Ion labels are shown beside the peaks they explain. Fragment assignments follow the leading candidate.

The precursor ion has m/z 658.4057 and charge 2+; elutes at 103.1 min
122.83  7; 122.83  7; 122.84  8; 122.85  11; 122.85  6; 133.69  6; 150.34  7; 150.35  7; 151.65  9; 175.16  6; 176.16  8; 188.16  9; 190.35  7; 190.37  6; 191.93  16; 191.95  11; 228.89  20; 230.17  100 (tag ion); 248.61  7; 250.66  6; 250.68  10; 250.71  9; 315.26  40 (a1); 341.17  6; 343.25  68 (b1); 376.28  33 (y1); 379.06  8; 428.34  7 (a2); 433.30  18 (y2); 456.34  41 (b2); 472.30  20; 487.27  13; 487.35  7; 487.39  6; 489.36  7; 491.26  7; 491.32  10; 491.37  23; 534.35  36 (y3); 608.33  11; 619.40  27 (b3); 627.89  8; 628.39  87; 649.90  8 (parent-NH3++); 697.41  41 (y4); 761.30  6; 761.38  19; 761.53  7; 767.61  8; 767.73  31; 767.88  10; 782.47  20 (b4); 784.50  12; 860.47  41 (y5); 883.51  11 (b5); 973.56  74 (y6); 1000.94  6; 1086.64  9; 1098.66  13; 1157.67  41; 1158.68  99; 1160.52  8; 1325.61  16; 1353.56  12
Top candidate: [TMT6plex]-ILYYTGK[TMT6plex]
Reliability: 99%
PTMs: a TMT 6/10/11-plex tag on the N-terminus and a TMT 6/10/11-plex tag on K7 | Molecular formula: C58[13C]8H104N10[15N]2O15 | Explained intensity: 45% | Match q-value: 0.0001 | From protein: Elongation factor G (fusA, A0AAX0JZ08) | Taxon: Lacticaseibacillus rhamnosus | Measured neutral mass: 1314.797 Da | Stretches of unproven order: none

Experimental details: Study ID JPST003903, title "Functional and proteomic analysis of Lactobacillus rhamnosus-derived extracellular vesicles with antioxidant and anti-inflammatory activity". The analysed material came from Lacticaseibacillus rhamnosus. Sample conditions: strain: BS-Pro-8 (KCTC 15876BP); material: bacterial vesicles (extracellular vesicles and cell-derived vesicles, pooled); method: TMT 6-plex, nano-LC C18, Orbitrap Exploris 480; tmt channels: extracellular vesicles and cell-derived vesicles. The digestion used trypsin. These are HCD spectra.